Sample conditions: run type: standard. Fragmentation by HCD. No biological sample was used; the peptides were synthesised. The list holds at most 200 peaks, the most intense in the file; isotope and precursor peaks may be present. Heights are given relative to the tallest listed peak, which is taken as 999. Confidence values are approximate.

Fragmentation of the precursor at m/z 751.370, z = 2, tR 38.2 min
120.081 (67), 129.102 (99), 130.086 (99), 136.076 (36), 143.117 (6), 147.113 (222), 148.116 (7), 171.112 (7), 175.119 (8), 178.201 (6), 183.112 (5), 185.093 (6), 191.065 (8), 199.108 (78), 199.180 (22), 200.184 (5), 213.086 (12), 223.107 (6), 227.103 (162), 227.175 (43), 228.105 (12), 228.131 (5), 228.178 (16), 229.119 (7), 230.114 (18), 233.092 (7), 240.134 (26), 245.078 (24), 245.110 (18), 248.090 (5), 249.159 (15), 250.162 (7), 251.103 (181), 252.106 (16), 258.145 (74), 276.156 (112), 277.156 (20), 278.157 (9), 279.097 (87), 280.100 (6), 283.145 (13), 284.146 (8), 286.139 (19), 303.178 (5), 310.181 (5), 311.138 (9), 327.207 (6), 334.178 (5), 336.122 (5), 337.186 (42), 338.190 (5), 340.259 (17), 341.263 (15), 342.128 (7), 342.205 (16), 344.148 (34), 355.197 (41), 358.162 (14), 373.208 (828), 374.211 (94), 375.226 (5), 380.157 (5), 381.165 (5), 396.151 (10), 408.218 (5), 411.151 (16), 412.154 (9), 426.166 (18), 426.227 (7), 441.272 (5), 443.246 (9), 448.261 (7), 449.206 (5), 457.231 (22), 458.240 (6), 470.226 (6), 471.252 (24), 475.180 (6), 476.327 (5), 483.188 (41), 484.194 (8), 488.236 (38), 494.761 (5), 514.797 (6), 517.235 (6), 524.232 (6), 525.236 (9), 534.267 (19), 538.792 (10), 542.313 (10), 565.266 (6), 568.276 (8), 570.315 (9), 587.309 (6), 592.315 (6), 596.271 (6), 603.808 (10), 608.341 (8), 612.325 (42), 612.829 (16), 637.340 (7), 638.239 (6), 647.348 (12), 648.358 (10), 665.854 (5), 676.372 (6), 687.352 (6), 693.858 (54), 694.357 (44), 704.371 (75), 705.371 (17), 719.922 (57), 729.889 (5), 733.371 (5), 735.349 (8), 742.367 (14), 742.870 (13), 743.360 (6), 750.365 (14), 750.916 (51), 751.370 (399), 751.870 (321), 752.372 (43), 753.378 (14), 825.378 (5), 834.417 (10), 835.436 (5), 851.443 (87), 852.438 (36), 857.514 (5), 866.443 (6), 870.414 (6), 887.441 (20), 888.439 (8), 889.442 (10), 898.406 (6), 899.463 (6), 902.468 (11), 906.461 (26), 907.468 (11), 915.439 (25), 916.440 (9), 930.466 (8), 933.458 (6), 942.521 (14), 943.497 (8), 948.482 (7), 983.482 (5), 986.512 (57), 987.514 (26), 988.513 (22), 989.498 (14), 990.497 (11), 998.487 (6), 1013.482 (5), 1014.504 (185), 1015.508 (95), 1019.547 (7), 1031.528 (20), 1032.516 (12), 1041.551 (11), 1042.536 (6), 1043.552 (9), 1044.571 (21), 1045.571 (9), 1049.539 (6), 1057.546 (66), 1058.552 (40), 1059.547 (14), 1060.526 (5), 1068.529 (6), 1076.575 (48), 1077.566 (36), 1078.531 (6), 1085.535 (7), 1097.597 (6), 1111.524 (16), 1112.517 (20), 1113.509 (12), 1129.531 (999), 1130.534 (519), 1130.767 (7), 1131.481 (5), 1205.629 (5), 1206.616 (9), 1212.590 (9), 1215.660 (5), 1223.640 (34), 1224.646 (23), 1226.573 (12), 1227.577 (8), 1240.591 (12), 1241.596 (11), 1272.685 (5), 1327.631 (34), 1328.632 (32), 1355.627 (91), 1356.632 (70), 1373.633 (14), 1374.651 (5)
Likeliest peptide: DYFGIRYVDPEK
P(correct): 99%
Runners-up: none close
Modified residues: none
Chemical formula: C70H100N16O21
Theoretical neutral mass: 1500.7249 Da
Cleavages seen: 10 of 11
Neutral mass: 1500.725 Da
Fragment annotation: 120.081 imm F, 129.102 y1-18, 130.086 y1-17, 136.076 imm Y, 143.117 internal GI-28, 147.113 y1, 148.116 y1 M+1, 171.112 internal GI, 185.093 internal DP-28, 199.108 internal PE-28, 213.086 internal DP, 227.103 internal PE, 228.105 internal PE M+1, 251.103 a2, 252.106 a2 M+1, 258.145 y2-18, 276.156 y2, 277.156 y2 M+1, 278.157 y2 M+2, 279.097 b2, 280.100 b2 M+1, 283.145 internal YF-28, 311.138 internal YF, 342.128 internal DPE, 355.197 y3-18, 373.208 y3, 374.211 y3 M+1, 426.166 b3, 470.226 y4-18, 483.188 b4, 484.194 b4 M+1, 488.236 y4, 534.267 internal RYVD, 538.792 y9^2, 565.266 b9^2, 568.276 a5, 587.309 y5, 596.271 b5, 603.808 y10-17^2, 612.325 y10^2, 612.829 y10^2 M+1, 693.858 y11^2, 694.357 y11^2 M+1, 735.349 b6-17, 742.367 precursor-18^2, 742.870 precursor-18^2 M+1, 751.370 precursor^2, 751.870 precursor^2 M+1, 752.372 precursor^2 M+2, 887.441 a7, 888.439 a7 M+1, 889.442 y7-17, 898.406 b7-17, 906.461 y7, 907.468 y7 M+1, 915.439 b7, 916.440 b7 M+1, 986.512 a8, 987.514 a8 M+1, 988.513 a8 M+2, 1014.504 b8, 1015.508 b8 M+1, 1019.547 y8, 1076.575 y9, 1111.524 b9-18, 1112.517 b9-18 M+1, 1129.531 b9, 1130.534 b9 M+1, 1205.629 y10-18, 1206.616 y10-17, 1223.640 y10, 1224.646 y10 M+1, 1327.631 a11, 1328.632 a11 M+1, 1355.627 b11, 1356.632 b11 M+1